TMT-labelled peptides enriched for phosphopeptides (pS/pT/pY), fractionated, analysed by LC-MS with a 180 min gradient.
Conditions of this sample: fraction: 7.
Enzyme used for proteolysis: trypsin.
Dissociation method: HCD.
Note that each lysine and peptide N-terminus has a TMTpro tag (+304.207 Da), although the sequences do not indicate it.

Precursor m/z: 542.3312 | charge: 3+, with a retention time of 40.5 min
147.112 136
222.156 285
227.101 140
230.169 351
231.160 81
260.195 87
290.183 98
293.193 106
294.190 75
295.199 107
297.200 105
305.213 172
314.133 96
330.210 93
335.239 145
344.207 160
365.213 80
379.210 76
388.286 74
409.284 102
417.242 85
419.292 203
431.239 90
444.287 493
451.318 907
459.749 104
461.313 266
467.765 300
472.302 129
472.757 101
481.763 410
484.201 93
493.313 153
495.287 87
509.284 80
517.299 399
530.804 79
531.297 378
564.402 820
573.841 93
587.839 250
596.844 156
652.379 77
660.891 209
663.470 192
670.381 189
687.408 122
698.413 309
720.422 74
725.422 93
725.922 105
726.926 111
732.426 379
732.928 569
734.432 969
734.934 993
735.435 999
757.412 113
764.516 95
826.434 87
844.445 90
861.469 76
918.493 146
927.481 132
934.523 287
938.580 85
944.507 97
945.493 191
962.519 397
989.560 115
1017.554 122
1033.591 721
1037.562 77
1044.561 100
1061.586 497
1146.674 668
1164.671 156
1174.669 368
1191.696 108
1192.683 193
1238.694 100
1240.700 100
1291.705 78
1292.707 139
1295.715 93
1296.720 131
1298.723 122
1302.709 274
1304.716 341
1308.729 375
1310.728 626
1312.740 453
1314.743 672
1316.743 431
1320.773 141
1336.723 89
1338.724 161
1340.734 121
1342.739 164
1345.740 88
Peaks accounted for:
m/z 451.32: y1 +K
m/z 564.40: y2 +L
m/z 663.47: y3 +V
m/z 764.52: y4 +T
m/z 938.58: y6 +SS
m/z 1164.67: y8 +PE
m/z 461.31: b1 +R
m/z 231.16: b1++
m/z 687.41: b3 +PE
m/z 344.21: b3++
m/z 861.47: b5 +SS
m/z 431.24: b5++
m/z 962.52: b6 +T
m/z 481.76: b6++
m/z 1061.59: b7 +V
m/z 531.30: b7++
m/z 1174.67: b8 +L
m/z 587.84: b8++
m/z 1146.67: y8-H2O
m/z 573.84: y8-H2O++
m/z 670.38: b3-NH3
m/z 757.41: b4-NH3
m/z 379.21: b4-NH3++
m/z 844.45: b5-NH3
m/z 944.51: b6-H2O
m/z 945.49: b6-NH3
m/z 472.76: b6-H2O++
m/z 1044.56: b7-NH3
m/z 934.52: a6
m/z 1033.59: a7
m/z 314.13: PES internal
m/z 305.21: intact tag
Assignment: RPESSTVLK
Probability correct: 99%
Could also be: nothing close
Modified residues: only the fixed ones; Elemental formula: C59[13C]14H127N15[15N]4O21; Calculated mass: 1623.9805 Da; Mass error: -5.4 ppm; Bonds covered: 6 of 8; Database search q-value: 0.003; Cleavage: one end was not made by the enzyme